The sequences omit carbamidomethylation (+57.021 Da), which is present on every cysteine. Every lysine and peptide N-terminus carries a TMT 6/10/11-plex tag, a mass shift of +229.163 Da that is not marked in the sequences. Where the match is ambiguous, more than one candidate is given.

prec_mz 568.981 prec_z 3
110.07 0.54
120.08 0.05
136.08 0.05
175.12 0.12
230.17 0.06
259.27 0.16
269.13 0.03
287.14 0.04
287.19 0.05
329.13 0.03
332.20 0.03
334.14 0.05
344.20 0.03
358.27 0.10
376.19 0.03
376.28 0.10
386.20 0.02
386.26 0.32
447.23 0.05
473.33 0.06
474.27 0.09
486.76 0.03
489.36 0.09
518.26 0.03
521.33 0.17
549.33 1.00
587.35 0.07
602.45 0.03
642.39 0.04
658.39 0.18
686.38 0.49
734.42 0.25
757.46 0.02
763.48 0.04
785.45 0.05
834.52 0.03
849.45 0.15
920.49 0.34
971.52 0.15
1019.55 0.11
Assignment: GVYHVADFLAVER [very strong]
PTMs: only the fixed ones; Molecular formula: C76[13C]4H122N19[15N]O21; Monoisotopic mass: 1703.9198 Da; Backbone bonds with an ion: 10 of 12; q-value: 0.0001; Protein match: Uncharacterized protein YpgR (ypgR, P54169); Species: Bacillus subtilis; Observed mass: 1703.921 Da; Stretches of unproven order: A10-E12
Fragment ions: 549.33 [b3], 110.07 [immonium H], 686.38 [b4], 920.49 [y8], 386.26 [b2], 734.42 [y6], 658.39 [a4], 521.33 [a3], 849.45 [y7], 971.52 [b7], 175.12 [y1], 1019.55 [y9], 358.27 [a2], 474.27 [y4], 587.35 [y5], 230.17 [whole tag], 334.14 [ADF internal], 447.23 [ADFL internal], 136.08 [immonium Y], 120.08 [immonium F], 785.45 [b5], 287.19 [b1], 287.14 [y2-NH3], 376.19 [DFL internal], 332.20 [FLA internal], 757.46 [a5], 386.20 [y3-NH3]

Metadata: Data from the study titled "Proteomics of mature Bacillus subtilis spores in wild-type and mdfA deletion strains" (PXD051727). Organism: Bacillus subtilis PY79. Sample conditions: strain: PY79; material: mature spores; extract: high pH reversed-phase peptide fraction; fraction: 4. Proteolysis: trypsin. Acquired on Orbitrap Fusion.